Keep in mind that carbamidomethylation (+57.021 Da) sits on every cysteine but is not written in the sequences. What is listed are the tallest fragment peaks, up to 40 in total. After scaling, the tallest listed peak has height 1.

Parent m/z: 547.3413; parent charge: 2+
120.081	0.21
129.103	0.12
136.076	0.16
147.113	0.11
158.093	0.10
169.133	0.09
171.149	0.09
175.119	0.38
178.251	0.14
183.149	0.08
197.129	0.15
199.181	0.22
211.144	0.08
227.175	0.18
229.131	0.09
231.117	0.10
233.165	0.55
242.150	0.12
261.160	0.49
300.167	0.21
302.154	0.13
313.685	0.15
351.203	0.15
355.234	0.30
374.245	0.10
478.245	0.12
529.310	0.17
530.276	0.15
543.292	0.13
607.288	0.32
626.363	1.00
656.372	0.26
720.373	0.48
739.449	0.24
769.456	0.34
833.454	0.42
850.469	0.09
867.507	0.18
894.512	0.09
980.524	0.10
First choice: ILQLPPSLGR (0.99)
Theoretical neutral mass: 1092.6655 Da | Share of listed intensity explained: 34% | Bond coverage: 5 of 9 | Order taken from the database: P6-G9
Peak annotations:
175.119 → y1
529.310 → y5
626.363 → y6
313.685 → y6++
739.449 → y7
867.507 → y8
227.175 → b2
355.234 → b3
158.093 → y1-NH3
199.181 → a2

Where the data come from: The sample was sourced from Moorella thermoacetica ATCC 39073. The sample: strain: ATCC 39073. The digesting enzyme was trypsin. The instrument in this experiment was Orbitrap Fusion Lumos; ions were fragmented by HCD.